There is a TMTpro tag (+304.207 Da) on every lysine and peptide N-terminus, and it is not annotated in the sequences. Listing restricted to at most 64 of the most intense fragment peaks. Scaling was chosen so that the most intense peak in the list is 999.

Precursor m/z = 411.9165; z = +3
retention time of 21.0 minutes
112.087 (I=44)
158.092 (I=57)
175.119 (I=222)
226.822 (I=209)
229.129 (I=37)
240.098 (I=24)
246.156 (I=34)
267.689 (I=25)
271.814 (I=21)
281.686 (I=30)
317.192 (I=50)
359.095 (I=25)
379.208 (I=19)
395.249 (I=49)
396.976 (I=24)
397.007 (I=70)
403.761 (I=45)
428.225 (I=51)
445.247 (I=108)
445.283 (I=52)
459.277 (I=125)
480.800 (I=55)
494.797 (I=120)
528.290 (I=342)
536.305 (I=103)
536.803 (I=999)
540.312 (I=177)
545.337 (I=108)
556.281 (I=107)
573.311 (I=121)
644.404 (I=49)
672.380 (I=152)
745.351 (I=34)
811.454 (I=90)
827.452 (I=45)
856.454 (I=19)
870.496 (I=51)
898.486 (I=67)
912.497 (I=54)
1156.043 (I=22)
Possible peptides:
- TRVQQAAR (almost certain, 99%)
Modified residues: only the fixed ones
Precursor error: +0.2 ppm
Share of listed intensity explained: 39%
Bond coverage: 6 of 7
Precursor neutral mass: 1232.728 Da
Residues the ladder does not order: T1-R2
Ions assigned: 175.119 y(1) | 246.156 y(2) | 317.192 y(3) | 445.247 y(4) | 573.311 y(5) | 672.380 y(6) | 281.686 b(2)++ | 395.249 b(4)++ | 459.277 b(5)++ | 494.797 b(6)++ | 158.092 y(1)-NH3 | 229.129 y(2)-NH3 | 428.225 y(4)-NH3 | 556.281 y(5)-NH3 | 811.454 y(7)-NH3 | 545.337 b(2)-NH3 | 644.404 b(3)-NH3 | 112.087 imm(R-NH3)

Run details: The sample was digested using trypsin. Mass spectrometer used: Orbitrap Fusion Lumos.